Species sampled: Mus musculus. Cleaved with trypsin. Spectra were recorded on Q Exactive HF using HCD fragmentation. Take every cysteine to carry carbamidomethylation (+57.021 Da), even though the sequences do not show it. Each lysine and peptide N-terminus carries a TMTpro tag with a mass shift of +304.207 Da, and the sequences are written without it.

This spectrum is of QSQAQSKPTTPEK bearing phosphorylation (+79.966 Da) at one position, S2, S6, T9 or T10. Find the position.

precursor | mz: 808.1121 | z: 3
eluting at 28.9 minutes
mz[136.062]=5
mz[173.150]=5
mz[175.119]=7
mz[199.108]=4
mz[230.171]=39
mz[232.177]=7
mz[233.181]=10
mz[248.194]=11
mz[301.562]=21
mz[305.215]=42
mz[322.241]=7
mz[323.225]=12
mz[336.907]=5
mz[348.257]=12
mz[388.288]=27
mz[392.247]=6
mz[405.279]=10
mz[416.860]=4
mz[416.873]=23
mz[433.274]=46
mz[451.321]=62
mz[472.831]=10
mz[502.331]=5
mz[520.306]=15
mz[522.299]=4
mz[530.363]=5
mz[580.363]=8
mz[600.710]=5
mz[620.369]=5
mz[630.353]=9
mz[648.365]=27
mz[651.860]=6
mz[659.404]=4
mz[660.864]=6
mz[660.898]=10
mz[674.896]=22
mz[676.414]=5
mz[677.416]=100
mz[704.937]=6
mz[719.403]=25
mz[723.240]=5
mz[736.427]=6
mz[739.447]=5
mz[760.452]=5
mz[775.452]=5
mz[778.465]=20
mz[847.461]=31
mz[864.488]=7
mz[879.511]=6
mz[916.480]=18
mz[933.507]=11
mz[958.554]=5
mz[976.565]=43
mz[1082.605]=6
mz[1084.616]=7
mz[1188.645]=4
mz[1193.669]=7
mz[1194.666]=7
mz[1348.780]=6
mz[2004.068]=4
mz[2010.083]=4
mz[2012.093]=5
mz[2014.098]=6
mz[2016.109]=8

Judged by y7++ at 704.937, y5+ at 879.511 and y6+ at 976.565, the fit is to S6 and not to T9. b3+ at 648.365, b4+ at 719.403 and b5+ at 847.461 will fit S6 but will not fit S2. The modification must be on S6, not on T10, to fit y4+ at 778.465, y5+ at 879.511 and y6+ at 976.565. site: S6 | peptide: QSQAQS[+79.9663]KPTTPEK.

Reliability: 99%
Annotation:
ion	m/z
PT internal	199.108
cleaved tag	305.215
a1+	405.279
b1+	433.274
y1+	451.321
b2+	520.306
KP internal	530.363
y2+	580.363
a3+	620.369
b3-H2O+	630.353
b3+	648.365
y3-H2O+	659.404
b7-H3PO4++	674.896
y3+	677.416
y7++	704.937
b4+	719.403
y8-H3PO4++	739.447
y4-H2O+	760.452
prec-H3PO4+++	775.452
y4+	778.465
b5+	847.461
y5+	879.511
b6-H3PO4+	916.480
y6-H2O+	958.554
y6+	976.565
b7-H3PO4+	1348.780